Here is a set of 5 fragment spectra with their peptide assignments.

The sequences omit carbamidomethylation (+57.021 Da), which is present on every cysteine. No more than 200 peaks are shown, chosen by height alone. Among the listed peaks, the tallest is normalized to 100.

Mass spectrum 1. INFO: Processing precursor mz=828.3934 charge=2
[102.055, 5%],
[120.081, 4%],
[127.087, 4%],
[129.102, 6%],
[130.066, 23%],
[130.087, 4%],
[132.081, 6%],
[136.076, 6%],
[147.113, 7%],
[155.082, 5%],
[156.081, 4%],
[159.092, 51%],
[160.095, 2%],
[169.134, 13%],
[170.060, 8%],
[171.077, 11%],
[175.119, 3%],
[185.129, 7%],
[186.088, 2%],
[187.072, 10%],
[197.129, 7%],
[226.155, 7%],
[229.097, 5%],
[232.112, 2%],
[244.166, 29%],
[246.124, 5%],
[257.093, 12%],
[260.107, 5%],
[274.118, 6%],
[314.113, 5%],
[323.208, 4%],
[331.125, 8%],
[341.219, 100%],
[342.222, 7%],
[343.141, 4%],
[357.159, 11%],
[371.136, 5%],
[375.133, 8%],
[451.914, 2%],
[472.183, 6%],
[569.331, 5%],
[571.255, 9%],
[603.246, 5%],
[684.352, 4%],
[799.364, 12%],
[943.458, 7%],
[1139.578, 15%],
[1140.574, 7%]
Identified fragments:
- y1+ +K, 147.11
- y2+ +P, 244.17
- y3+ +P, 341.22
- y5+ +ID, 569.33
- y6+ +D, 684.35
- y8+ +CV, 943.46
- y10+ +PV, 1139.58
- b2+ +WS, 274.12
- y1-H2O+, 129.10
- y1-NH3+, 130.09
- y2-H2O+, 226.16
- y3-H2O+, 323.21
- a2+, 246.12
- internal PV-CO, 169.13
- internal GE, 187.07
- internal PV, 197.13
- internal VC-CO, 232.11
- internal VC, 260.11
- internal SGGE, 331.13
- internal PVC, 357.16
- internal CVD, 375.13
- internal PVCVD, 571.26
- Imm-E, 102.06
- Imm-W, 159.09
- Imm-W iso1, 160.10
- y3+ iso1, 342.22
- y10+ iso1, 1140.57
Peptide call: WSGGEPVCVDIDPPK (0.99)
Matched intensity: 71% | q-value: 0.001 | Protein's organism: Homo sapiens

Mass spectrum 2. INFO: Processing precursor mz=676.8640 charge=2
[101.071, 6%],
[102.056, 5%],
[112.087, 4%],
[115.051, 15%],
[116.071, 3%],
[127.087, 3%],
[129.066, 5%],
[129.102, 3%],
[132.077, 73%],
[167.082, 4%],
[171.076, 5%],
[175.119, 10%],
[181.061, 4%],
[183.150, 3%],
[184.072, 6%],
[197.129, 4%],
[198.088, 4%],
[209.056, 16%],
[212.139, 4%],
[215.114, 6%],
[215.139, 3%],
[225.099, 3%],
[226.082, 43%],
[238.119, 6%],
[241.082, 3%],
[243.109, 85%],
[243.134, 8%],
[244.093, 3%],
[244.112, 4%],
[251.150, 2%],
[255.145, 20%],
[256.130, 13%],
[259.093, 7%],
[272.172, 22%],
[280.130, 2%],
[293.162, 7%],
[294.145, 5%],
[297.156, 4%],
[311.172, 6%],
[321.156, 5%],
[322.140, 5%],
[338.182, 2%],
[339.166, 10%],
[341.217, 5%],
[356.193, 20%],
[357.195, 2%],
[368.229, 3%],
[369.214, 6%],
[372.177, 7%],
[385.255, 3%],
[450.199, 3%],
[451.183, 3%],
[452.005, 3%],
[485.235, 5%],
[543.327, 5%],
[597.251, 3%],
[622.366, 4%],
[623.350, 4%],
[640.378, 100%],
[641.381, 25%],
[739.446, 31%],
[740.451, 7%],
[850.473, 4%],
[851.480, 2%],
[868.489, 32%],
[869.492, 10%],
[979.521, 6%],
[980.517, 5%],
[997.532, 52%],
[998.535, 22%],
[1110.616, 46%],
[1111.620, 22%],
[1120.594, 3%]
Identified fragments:
- y1+ +R, 175.12
- y2+ +P, 272.17
- y3+ +L, 385.26
- y5+ +SA, 543.33
- y6+ +P, 640.38
- y7+ +V, 739.45
- y8+ +E, 868.49
- y9+ +E, 997.53
- y10+ +L, 1110.62
- b2+ +NQ, 243.11
- b3+ +L, 356.19
- b4+ +E, 485.24
- y2-NH3+, 255.15
- y3-NH3+, 368.23
- y6-H2O+, 622.37
- y6-NH3+, 623.35
- y8-H2O+, 850.47
- y9-H2O+, 979.52
- b2-H2O+, 225.10
- b2-NH3+, 226.08
- b3-H2O+, 338.18
- b3-NH3+, 339.17
- b5-NH3+, 597.25
- a2+, 215.11
- internal VP, 197.13
- internal LE-CO, 215.14
- internal PSA-H2O, 238.12
- internal EE-H2O, 241.08
- internal LE, 243.13
- internal PSA, 256.13
- internal EE, 259.09
- internal PSAL, 369.21
- internal LEE, 372.18
- Imm-Q, 101.07
- Imm-E, 102.06
- Imm-R-NH3, 112.09
- b2+ iso1, 244.11
- b3+ iso1, 357.20
- y6+ iso1, 641.38
- y7+ iso1, 740.45
- y8-H2O+ iso1, 851.48
- y8+ iso1, 869.49
- y9-H2O+ iso1, 980.52
- y9+ iso1, 998.54
- y10+ iso1, 1111.62
Peptide call: NQLEEVPSALPR (0.99)
Matched intensity: 77% | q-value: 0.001 | Protein's organism: Homo sapiens

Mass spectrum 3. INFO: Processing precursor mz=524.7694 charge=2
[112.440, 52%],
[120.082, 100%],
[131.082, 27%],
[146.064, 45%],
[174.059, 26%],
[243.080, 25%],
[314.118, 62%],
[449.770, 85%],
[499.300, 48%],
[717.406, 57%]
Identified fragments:
- y5+, 499.30
- y7+ +FA, 717.41
- b1+ +(ac)-M, 174.06
- b2-H2O+, 243.08
- b3-H2O+, 314.12
- a1+, 146.06
- Imm-F, 120.08
Peptide call: (ac)-MSAFAGLGPR (0.90)
Matched intensity: 69% | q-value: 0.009 | Protein's organism: Homo sapiens

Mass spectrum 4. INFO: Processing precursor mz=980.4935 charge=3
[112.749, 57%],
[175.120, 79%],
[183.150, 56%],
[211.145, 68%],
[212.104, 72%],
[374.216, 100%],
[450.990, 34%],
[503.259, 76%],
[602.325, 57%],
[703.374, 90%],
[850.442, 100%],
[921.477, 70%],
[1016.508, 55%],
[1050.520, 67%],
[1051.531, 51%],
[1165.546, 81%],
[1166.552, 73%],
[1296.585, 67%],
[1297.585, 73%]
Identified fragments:
- y1+ +R, 175.12
- y4+ +AGA, 374.22
- y5+ +E, 503.26
- y6+ +V, 602.33
- y7+ +T, 703.37
- y8+ +F, 850.44
- y9+ +A, 921.48
- y10+ +E, 1050.52
- y11+ +D, 1165.55
- y12+ +M, 1296.59
- internal PL-CO, 183.15
- internal PL, 211.15
- y10+ iso1, 1051.53
- y11+ iso1, 1166.55
- y12+ iso1, 1297.59
Peptide call: ITPLSTGTMSGLAIQTAMDEAFTVEAGAR (0.90)
Matched intensity: 84% | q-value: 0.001 | Protein's organism: Homo sapiens

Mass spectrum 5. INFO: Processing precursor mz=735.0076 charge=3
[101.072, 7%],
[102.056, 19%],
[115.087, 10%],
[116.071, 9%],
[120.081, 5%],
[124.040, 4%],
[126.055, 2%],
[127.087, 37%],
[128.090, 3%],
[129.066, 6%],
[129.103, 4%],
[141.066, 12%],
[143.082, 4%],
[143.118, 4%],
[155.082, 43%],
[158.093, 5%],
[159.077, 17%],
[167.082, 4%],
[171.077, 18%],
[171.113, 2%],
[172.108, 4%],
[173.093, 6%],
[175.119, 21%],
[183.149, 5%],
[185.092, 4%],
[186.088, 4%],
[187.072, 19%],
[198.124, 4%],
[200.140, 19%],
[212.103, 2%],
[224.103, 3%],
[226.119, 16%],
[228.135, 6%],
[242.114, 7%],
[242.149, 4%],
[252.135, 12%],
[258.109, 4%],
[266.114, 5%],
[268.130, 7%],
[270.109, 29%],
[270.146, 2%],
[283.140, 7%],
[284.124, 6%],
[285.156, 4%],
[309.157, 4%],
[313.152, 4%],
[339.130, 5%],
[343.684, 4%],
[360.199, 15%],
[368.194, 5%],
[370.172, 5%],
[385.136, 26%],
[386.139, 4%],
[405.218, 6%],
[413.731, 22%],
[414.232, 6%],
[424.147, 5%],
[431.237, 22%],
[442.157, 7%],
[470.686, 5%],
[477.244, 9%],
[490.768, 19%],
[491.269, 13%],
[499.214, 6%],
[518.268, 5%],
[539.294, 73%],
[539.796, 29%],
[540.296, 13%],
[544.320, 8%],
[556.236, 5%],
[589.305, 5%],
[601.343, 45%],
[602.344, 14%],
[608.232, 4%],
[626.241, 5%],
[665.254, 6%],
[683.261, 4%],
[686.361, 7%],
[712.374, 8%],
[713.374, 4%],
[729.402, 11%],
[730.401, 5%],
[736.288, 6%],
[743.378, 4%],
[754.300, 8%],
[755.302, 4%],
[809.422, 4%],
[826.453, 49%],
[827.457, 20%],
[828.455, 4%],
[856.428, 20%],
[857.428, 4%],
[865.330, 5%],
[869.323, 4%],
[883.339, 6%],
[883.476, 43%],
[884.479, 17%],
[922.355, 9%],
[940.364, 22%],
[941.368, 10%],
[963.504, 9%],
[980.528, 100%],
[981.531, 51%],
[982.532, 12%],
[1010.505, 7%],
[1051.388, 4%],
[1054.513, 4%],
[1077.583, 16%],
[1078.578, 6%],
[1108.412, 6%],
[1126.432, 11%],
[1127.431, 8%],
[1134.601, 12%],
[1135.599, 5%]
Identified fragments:
- y1+ +R, 175.12
- y3+ +GQ, 360.20
- y4+ +A, 431.24
- y5+ +L, 544.32
- y6+ +G, 601.34
- y7+ +Q, 729.40
- y8+ +P, 826.45
- y8++, 413.73
- y9+ +G, 883.48
- y10+ +P, 980.53
- y10++, 490.77
- y11+ +P, 1077.58
- y11++, 539.29
- y12+ +G, 1134.60
- b2+ +GE, 187.07
- b3+ +P, 284.12
- b10+, 869.32
- b11+ +A, 940.36
- b13+ +EG, 1126.43
- y1-NH3+, 158.09
- y7-NH3+, 712.37
- y8-NH3+, 809.42
- y8-NH3++, 405.22
- y10-NH3+, 963.50
- b3-H2O+, 266.11
- b11-H2O+, 922.36
- b12-H2O+, 1051.39
- b13-H2O+, 1108.41
- a2+, 159.08
- internal PG-CO, 127.09
- internal GA, 129.07
- internal GL-CO, 143.12
- internal PG, 155.08
- internal PS-H2O, 167.08
- internal GL, 171.11
- internal PS, 185.09
- internal QG, 186.09
- internal PQ-CO, 198.12
- internal GPS-H2O, 224.10
- internal PQ, 226.12
- internal GPS, 242.11
- internal GLA, 242.15
- internal GPP, 252.14
- internal GAE, 258.11
- internal PGD, 270.11
- internal GPQ, 283.14
- internal GPPG, 309.16
- internal PSGA, 313.15
- internal PGDD, 385.14
- internal PGDDG, 442.16
- internal PPGPQ, 477.24
- internal PSGAEG, 499.21
- Imm-Q, 101.07
- Imm-E, 102.06
- internal PG-CO iso1, 128.09
- internal PGDD iso1, 386.14
- y8++ iso1, 414.23
- y10++ iso1, 491.27
- y11++ iso1, 539.80
- y11++ iso2, 540.30
- y6+ iso1, 602.34
- y7-NH3+ iso1, 713.37
- y7+ iso1, 730.40
- y8+ iso1, 827.46
- y8+ iso2, 828.46
- y9+ iso1, 884.48
- b11+ iso1, 941.37
- y10+ iso1, 981.53
- y10+ iso2, 982.53
- y11+ iso1, 1078.58
- b13+ iso1, 1127.43
- y12+ iso1, 1135.60
Peptide call: GEPGDDGPSGAEGPPGPQGLAGQR (0.99)
Matched intensity: 80% | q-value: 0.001 | Protein's organism: Homo sapiens

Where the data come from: Species of origin: Homo sapiens. The peptides come from proteins digested with trypsin. Mass spectrometer used: Q Exactive.